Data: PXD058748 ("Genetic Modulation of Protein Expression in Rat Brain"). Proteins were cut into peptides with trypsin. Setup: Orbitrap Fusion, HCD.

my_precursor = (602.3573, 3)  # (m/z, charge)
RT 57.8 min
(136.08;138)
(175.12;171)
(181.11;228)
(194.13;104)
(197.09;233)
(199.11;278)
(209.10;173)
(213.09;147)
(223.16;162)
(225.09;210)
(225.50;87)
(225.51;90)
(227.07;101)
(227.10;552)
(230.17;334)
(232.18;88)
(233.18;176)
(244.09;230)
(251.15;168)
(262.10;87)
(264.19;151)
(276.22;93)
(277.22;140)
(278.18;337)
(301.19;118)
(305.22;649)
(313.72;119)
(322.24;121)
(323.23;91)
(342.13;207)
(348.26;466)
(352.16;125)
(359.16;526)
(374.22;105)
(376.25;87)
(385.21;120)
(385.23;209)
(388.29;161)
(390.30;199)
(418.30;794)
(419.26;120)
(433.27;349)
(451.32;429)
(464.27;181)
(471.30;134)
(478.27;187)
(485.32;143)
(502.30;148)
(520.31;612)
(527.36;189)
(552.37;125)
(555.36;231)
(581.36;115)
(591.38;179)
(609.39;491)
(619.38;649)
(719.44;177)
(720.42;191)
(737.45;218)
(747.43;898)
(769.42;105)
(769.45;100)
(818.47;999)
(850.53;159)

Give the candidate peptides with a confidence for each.
* [+304.2071]-QSVQAHLQGTK[+304.2071] (confidence 99%)

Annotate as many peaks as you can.
* 305.22 = cleaved tag
* 433.27 = b1
* 451.32 = y1
* 478.27 = b6^2
* 502.30 = b2-H2O
* 520.31 = b2
* 552.37 = y2
* 591.38 = a3
* 609.39 = y3
* 619.38 = b3
* 719.44 = y4-H2O
* 720.42 = y4-NH3
* 737.45 = y4
* 747.43 = b4
* 818.47 = b5
* 850.53 = y5

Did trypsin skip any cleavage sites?
No site was missed.